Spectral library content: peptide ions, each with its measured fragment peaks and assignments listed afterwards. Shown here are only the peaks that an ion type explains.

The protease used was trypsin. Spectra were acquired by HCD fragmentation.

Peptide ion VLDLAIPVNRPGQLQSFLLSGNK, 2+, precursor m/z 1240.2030
1. productMz: 185.128 rel: 0.15 assignment: internal-LA
2. productMz: 185.165 rel: 0.23 assignment: a2
3. productMz: 201.123 rel: 0.15 assignment: internal-LS
4. productMz: 213.160 rel: 0.22 assignment: b2
5. productMz: 229.118 rel: 0.25 assignment: internal-LD
6. productMz: 242.150 rel: 0.07 assignment: internal-QL
7. productMz: 244.129 rel: 0.10 assignment: y2-NH3
8. productMz: 261.156 rel: 0.21 assignment: y2
9. productMz: 283.140 rel: 0.11 assignment: internal-PGQ
10. productMz: 298.212 rel: 0.06 assignment: internal-LAI
11. productMz: 300.155 rel: 0.52 assignment: internal-DLA
12. productMz: 301.154 rel: 0.06 assignment: y3-NH3
13. productMz: 318.177 rel: 0.30 assignment: y3
14. productMz: 328.186 rel: 0.96 assignment: b3
15. productMz: 342.202 rel: 0.23 assignment: internal-LDL
16. productMz: 405.209 rel: 0.56 assignment: y4
17. productMz: 441.274 rel: 0.17 assignment: b4
18. productMz: 484.313 rel: 0.19 assignment: a5
19. productMz: 512.308 rel: 0.52 assignment: b5
20. productMz: 518.292 rel: 0.21 assignment: y5
21. productMz: 625.396 rel: 0.06 assignment: b6
22. productMz: 631.378 rel: 0.11 assignment: y6
23. productMz: 778.446 rel: 0.06 assignment: y7
24. productMz: 865.478 rel: 0.07 assignment: y8
25. productMz: 928.015 rel: 0.13 assignment: y17++
26. productMz: 1388.756 rel: 0.10 assignment: y13
27. productMz: 1658.893 rel: 0.06 assignment: y15
28. productMz: 1837.006 rel: 0.08 assignment: y17-H2O
29. productMz: 1837.992 rel: 0.25 assignment: y17-NH3
30. productMz: 1855.019 rel: 1.00 assignment: y17
31. productMz: 1934.128 rel: 0.14 assignment: a18
32. productMz: 1962.105 rel: 0.06 assignment: b18
33. productMz: 1968.104 rel: 0.09 assignment: y18
Assignment confidence: very high

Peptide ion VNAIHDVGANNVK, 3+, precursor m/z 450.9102
1. productMz: 72.081 rel: 1.00 assignment: imm. V
2. productMz: 74.061 rel: 0.07 assignment: y1++
3. productMz: 84.081 rel: 0.27 assignment: imm. K-NH3
4. productMz: 86.097 rel: 0.60 assignment: imm. L/I
5. productMz: 87.056 rel: 0.18 assignment: imm. N
6. productMz: 88.040 rel: 0.05 assignment: imm. D
7. productMz: 101.071 rel: 0.02 assignment: internal-GA-CO
8. productMz: 110.072 rel: 0.32 assignment: imm. H
9. productMz: 129.066 rel: 0.03 assignment: internal-GA
10. productMz: 129.102 rel: 0.18 assignment: y1-H2O
11. productMz: 130.086 rel: 0.07 assignment: y1-NH3
12. productMz: 147.113 rel: 0.09 assignment: y1
13. productMz: 158.093 rel: 0.06 assignment: internal-NA-CO
14. productMz: 186.087 rel: 0.07 assignment: internal-NA
15. productMz: 186.123 rel: 0.03 assignment: a2
16. productMz: 197.090 rel: 0.02 assignment: b2-NH3
17. productMz: 214.119 rel: 0.03 assignment: b2
18. productMz: 229.093 rel: 0.02 assignment: internal-NN
19. productMz: 246.181 rel: 0.02 assignment: y2
20. productMz: 251.149 rel: 0.02 assignment: internal-IH
21. productMz: 253.093 rel: 0.07 assignment: internal-HD
22. productMz: 299.172 rel: 0.02 assignment: internal-NAI
23. productMz: 352.162 rel: 0.02 assignment: internal-HDV
24. productMz: 477.246 rel: 0.02 assignment: y9++
25. productMz: 602.329 rel: 0.02 assignment: y6
26. productMz: 816.422 rel: 0.02 assignment: y8
Assignment confidence: very high

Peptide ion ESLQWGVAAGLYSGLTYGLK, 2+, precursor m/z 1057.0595
1. productMz: 147.113 rel: 0.76 assignment: y1
2. productMz: 159.090 rel: 0.37 assignment: imm. W
3. productMz: 189.086 rel: 0.16 assignment: a2
4. productMz: 199.071 rel: 0.46 assignment: b2-H2O
5. productMz: 217.081 rel: 0.23 assignment: b2
6. productMz: 228.135 rel: 0.17 assignment: internal-GVA
7. productMz: 242.148 rel: 1.00 assignment: internal-VAA
8. productMz: 260.196 rel: 0.20 assignment: y2
9. productMz: 311.170 rel: 0.48 assignment: internal-SLQ-H2O
10. productMz: 312.153 rel: 0.74 assignment: b3-H2O
11. productMz: 313.189 rel: 0.18 assignment: internal-AAGL
12. productMz: 317.217 rel: 0.47 assignment: y3
13. productMz: 322.140 rel: 0.17 assignment: internal-TYG
14. productMz: 329.182 rel: 0.44 assignment: internal-SLQ
15. productMz: 440.216 rel: 0.22 assignment: b4-H2O
16. productMz: 480.282 rel: 0.44 assignment: y4
17. productMz: 581.329 rel: 0.36 assignment: y5
18. productMz: 751.423 rel: 0.20 assignment: y7
19. productMz: 838.470 rel: 0.42 assignment: y8
20. productMz: 1001.515 rel: 0.20 assignment: y9
21. productMz: 1171.631 rel: 0.45 assignment: y11
22. productMz: 1242.665 rel: 0.31 assignment: y12
23. productMz: 1313.698 rel: 0.29 assignment: y13
24. productMz: 1314.700 rel: 0.43 assignment: y13 13C
Assignment confidence: high